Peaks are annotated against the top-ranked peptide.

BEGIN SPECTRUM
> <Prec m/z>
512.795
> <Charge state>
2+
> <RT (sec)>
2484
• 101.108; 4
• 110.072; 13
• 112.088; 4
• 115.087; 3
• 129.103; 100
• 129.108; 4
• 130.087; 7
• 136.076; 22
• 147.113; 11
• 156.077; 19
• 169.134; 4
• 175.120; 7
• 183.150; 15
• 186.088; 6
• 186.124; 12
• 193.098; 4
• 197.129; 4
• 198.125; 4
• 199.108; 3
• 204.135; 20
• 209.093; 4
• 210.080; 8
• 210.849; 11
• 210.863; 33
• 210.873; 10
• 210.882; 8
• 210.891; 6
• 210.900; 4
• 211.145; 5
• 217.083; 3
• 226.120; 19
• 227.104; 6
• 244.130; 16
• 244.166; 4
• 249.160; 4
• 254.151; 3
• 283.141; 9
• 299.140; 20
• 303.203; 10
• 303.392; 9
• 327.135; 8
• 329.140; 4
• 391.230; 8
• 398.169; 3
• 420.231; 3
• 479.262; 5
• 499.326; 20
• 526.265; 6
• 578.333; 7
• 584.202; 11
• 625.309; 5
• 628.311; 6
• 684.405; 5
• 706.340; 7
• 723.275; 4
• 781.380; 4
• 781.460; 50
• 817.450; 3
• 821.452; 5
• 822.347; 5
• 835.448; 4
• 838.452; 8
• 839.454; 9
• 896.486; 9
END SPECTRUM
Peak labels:
147.113 y1 +K
204.135 y2 +G
303.203 y3 +V
499.326 y5 +PV
684.405 y7 +GQ
781.460 y8 +P
391.230 y8²⁺
896.486 y9 +D
244.130 b2 +KD
526.265 b5 +PGQ
821.452 b8 +PVV
129.103 y1-H2O
130.087 y1-NH3
186.124 y2-H2O
226.120 b2-H2O
227.104 b2-NH3
101.108 a1
283.141 int(PGQ)
398.169 int(DPGQ)
479.262 int(PGQPV)
578.333 int(PGQPVV)
Sequences that fit:
1. KDPGQPVVGK (0.99)
Modified residues: none
Formula: C45H77N13O14
Explained intensity: 50%
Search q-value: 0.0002
Protein match: Sphingosine-1-phosphate lyase (Sply, Q9V7Y2)
Species: Drosophila melanogaster
Residues the ladder does not order: G4-Q5, P6-V7

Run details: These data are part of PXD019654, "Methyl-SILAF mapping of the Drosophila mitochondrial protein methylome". Taxonomy: Drosophila melanogaster. Larvae grown on holidic food with light or isotope-labelled serine; total larval proteins reduced, alkylated, trypsin-digested, desalted on C18; LC-MS/MS on Q Exactive HF. Cleavage enzyme: trypsin. Fragment ions were generated by HCD.